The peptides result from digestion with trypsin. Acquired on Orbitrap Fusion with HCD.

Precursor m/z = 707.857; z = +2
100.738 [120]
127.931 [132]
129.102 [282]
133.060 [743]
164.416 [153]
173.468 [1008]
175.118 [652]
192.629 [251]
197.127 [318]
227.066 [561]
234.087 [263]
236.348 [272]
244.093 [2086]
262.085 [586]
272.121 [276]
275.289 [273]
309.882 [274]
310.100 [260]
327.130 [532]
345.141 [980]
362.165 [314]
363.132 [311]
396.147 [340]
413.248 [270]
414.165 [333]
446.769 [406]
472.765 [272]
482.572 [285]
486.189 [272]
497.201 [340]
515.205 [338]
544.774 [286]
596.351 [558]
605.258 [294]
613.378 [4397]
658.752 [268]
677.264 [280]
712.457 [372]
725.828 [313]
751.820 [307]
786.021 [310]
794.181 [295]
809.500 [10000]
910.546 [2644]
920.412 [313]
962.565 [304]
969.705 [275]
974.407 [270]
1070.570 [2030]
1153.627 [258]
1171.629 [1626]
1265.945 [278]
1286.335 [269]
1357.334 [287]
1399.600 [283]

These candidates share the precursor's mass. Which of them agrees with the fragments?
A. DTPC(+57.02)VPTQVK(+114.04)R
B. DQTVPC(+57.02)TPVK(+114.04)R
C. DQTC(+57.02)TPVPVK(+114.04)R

Candidate C: DQTC(+57.02)TPVPVK(+114.04)R.

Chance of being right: 0.99
Fragment ions:
y1 175.118
internal PV 197.127
b2-NH3 227.066
b2 244.093
internal TC(+57.02) 262.085
b3-H2O 327.130
b3 345.141
internal TC(+57.02)T 363.132
y7-H2O++ 446.769
y4-NH3 596.351
y4 613.378
y5 712.457
y6 809.500
y7 910.546
y8 1070.570
y9-H2O 1153.627
y9 1171.629